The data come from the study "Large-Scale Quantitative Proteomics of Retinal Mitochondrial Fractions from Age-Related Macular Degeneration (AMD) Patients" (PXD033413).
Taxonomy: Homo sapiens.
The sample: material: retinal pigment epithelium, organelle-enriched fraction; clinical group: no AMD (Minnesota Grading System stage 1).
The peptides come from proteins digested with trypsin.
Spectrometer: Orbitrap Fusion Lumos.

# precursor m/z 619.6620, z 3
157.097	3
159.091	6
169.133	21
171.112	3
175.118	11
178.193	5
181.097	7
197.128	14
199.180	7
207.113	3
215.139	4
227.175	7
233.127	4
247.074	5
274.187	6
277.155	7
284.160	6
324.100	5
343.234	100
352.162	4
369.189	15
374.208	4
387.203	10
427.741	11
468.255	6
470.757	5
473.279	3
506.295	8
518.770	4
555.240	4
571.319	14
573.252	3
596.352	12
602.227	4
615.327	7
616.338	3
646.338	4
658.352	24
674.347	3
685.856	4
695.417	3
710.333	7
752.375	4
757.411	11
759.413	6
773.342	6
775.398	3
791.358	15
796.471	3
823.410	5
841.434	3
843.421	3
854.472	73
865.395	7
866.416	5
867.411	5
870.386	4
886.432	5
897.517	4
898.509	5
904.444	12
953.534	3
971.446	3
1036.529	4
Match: EDKEAFAIVPVSPAEVR
ID confidence: 0.99
Alternative assignments: none
Formula: C83H133N21O27 | Calculated monoisotopic mass: 1855.9680 Da | Precursor mass error: -2.0 ppm | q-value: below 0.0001 | Protein: Inositol 1,4,5-trisphosphate-gated calcium channel ITPR1 (ITPR1, Q14643) | Location: 425-441 | Taxon: Homo sapiens | Neutral mass: 1855.964 Da | Order not fixed by the main ion series: E1-A5, F6-A7, P13-E15
Annotation:
m/z 175.118: y1
m/z 274.187: y2
m/z 277.155: y5-H2O(2+)
m/z 284.160: int. PVS
m/z 427.741: y8(2+)
m/z 555.240: b5-H2O
m/z 571.319: y5
m/z 573.252: b5
m/z 658.352: y6
m/z 757.411: y7
m/z 773.342: b7-H2O
m/z 791.358: b7
m/z 854.472: y8
m/z 886.432: b8-H2O
m/z 904.444: b8
m/z 953.534: y9